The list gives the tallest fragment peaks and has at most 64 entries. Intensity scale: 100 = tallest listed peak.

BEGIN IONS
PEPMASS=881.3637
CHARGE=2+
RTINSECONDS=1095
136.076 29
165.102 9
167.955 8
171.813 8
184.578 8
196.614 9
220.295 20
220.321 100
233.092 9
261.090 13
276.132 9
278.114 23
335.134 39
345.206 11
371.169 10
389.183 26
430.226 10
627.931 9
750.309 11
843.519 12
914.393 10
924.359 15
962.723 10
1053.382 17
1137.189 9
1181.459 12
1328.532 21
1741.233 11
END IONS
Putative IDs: {"YNGVFQEC(+71.04)C(+57.02)QAEDK": "90%"}
Modified residues: propionamide on C8 and carbamidomethylation on C9 | Molecular formula: C73H108N20O27S2 | Calculated monoisotopic mass: 1760.7134 Da | Mass error: -0.3 ppm | Intensity explained: 38% | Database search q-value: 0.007 | Precursor neutral mass: 1760.713 Da
Ion assignments: {"y6": 750.31, "y7": 924.36, "y8": 1053.38, "y9": 1181.46, "y10": 1328.53, "b2": 278.11, "b3": 335.13, "b2-NH3": 261.09, "Y immonium": 136.08}

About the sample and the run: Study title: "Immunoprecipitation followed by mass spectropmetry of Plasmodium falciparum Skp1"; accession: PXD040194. Sample organism: Plasmodium falciparum 3D7. The proteins had been digested by trypsin. The peptide ions were fragmented by HCD; the mass spectrometer was Q Exactive HF.